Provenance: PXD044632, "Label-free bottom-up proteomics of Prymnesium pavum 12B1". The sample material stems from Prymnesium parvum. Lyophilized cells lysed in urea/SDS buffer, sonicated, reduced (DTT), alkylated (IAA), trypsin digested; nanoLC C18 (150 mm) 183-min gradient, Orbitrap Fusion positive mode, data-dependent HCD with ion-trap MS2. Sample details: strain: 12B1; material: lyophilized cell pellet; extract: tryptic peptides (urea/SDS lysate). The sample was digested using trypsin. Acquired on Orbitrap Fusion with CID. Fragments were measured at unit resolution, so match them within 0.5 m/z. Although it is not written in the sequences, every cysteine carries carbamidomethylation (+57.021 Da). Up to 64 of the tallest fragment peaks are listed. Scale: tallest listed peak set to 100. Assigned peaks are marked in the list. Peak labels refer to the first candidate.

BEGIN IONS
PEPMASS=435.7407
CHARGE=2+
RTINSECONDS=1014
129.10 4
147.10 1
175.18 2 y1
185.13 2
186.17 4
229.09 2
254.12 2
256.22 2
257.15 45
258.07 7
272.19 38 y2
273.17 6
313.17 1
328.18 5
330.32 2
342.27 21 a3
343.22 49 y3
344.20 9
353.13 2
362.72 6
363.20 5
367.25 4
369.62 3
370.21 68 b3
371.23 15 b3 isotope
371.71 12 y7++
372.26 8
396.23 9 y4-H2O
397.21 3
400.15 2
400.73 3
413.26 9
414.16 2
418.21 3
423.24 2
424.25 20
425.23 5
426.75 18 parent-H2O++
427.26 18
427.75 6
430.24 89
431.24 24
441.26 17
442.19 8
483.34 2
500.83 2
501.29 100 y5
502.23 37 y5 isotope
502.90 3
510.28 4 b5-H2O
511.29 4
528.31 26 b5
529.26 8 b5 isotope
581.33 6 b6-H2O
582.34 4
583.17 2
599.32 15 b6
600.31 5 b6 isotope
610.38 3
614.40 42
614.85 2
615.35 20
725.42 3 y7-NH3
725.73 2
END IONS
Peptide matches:
- QLQSAAPR (more likely than not)
- QQLSAAPR (less likely)
- QLQASAPR (less likely)
These differ by one swap of neighbours.